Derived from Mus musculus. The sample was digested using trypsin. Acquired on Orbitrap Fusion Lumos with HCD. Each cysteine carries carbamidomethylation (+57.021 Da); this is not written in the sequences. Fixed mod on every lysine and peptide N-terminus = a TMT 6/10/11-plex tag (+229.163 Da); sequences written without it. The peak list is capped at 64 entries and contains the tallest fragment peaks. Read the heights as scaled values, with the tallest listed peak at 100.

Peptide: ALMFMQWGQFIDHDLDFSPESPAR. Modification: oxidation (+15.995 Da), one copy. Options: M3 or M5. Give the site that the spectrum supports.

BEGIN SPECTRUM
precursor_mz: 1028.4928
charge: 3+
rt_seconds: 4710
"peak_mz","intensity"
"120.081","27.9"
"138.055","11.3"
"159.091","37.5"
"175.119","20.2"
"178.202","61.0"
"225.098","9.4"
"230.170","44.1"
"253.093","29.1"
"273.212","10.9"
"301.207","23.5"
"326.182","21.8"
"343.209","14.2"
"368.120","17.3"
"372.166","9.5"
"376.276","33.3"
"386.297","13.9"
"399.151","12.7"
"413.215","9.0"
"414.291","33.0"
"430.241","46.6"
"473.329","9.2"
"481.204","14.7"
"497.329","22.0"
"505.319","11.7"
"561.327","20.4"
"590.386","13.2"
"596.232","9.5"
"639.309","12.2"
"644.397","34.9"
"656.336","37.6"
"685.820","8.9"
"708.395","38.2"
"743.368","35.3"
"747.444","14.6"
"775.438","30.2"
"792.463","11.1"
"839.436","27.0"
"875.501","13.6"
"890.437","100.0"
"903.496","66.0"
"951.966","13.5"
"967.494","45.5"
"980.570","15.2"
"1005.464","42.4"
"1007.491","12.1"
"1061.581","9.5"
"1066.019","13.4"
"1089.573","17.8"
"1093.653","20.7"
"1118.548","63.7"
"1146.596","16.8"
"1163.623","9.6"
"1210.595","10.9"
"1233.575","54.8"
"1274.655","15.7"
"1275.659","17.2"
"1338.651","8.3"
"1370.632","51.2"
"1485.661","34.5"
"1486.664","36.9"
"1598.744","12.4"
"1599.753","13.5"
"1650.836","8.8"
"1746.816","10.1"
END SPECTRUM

The peptide is ALM[Oxidation]FMQWGQFIDHDLDFSPESPAR, with the modification on M3. What is seen for b3 at 561.327 and b4 at 708.395 fits M3 and does not fit M5.

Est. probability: 0.99
Peak assignments:
- y1, 175.119
- y3, 343.209
- y4, 430.241
- y6, 656.336
- y7, 743.368
- y8, 890.437
- y9, 1005.464
- y10, 1118.548
- y11, 1233.575
- y12, 1370.632
- y12^2, 685.820
- y13, 1485.661
- y14, 1598.744
- b1, 301.207
- b2, 414.291
- b3, 561.327
- b4, 708.395
- b5, 839.436
- b6, 967.494
- b8, 1210.595
- b9, 1338.651
- y3-NH3, 326.182
- y4-NH3, 413.215
- y6-NH3, 639.309
- b3-CH4SO, 497.329
- b4-CH4SO, 644.397
- b5-CH4SO, 775.438
- b6-CH4SO, 903.496
- b7-CH4SO, 1089.573
- b8-CH4SO, 1146.596
- b9-CH4SO, 1274.655
- a1, 273.212
- a2, 386.297
- int DH-CO, 225.098
- int DH, 253.093
- int DHD, 368.120
- int QWG, 372.166
- int IDHD, 481.204
- imm F, 120.081
- imm W, 159.091
- intact tag, 230.170
- b9-CH4SO iso1, 1275.659
- y13 iso1, 1486.664
- y14 iso1, 1599.753